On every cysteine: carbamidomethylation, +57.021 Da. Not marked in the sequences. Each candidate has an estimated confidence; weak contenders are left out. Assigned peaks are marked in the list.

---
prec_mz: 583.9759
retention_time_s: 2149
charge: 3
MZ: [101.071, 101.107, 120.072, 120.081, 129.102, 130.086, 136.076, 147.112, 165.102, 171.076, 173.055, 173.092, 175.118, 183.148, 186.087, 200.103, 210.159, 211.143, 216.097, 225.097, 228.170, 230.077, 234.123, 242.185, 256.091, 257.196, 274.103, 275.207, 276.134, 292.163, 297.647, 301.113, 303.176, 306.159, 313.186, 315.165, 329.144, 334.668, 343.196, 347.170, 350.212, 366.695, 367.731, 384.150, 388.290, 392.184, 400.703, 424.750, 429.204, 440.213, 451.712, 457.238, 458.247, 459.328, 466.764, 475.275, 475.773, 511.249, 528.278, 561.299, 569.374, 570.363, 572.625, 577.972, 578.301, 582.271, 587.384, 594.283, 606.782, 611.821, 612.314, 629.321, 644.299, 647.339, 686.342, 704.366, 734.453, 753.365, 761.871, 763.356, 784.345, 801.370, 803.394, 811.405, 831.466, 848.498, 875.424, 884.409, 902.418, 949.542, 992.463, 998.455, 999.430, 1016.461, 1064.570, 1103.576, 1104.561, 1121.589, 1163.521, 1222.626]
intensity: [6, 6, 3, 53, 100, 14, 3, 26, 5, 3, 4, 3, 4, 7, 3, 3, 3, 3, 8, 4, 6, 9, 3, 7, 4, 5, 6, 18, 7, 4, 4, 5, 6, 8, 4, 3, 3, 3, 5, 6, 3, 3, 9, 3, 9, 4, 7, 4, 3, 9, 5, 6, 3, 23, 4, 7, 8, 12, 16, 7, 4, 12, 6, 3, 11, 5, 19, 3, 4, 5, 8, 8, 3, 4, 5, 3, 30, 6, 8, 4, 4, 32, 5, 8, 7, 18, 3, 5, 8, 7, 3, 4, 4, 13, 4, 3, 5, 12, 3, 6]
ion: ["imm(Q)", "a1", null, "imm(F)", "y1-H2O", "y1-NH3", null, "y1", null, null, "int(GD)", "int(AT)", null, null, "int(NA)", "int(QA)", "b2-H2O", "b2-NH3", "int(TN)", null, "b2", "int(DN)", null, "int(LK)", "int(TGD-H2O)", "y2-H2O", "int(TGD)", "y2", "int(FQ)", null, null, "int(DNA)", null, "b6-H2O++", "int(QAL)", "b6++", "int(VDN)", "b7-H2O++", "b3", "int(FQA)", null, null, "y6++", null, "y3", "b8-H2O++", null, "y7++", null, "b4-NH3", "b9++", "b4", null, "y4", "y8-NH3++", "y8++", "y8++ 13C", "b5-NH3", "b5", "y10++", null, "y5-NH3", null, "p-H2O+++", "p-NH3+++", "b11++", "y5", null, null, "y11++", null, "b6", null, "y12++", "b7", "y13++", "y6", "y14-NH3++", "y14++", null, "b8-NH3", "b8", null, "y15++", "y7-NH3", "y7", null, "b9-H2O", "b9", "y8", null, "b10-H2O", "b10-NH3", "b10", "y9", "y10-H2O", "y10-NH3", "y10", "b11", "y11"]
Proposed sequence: KVDNATGDTNFQALKK - almost certain, 99%
Mods: none; Theoretical neutral mass: 1748.9057 Da; Organism: Marchantia polymorpha; Measured neutral mass: 1748.906 Da; Residues whose order the peaks leave open: none

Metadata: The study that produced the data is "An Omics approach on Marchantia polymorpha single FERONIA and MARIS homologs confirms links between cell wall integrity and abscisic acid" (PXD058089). Derived from Marchantia polymorpha. Conditions of this sample: run type: fraction series; material: thallus with rhizoids; pooled conditions: Tak-1, Tak-2, Mpfer-1, Mpmri-1; extract: strong cation exchange fractionation; fraction: SCX fraction 8. The peptides result from digestion with trypsin. Run on Q Exactive Plus, fragmented with HCD.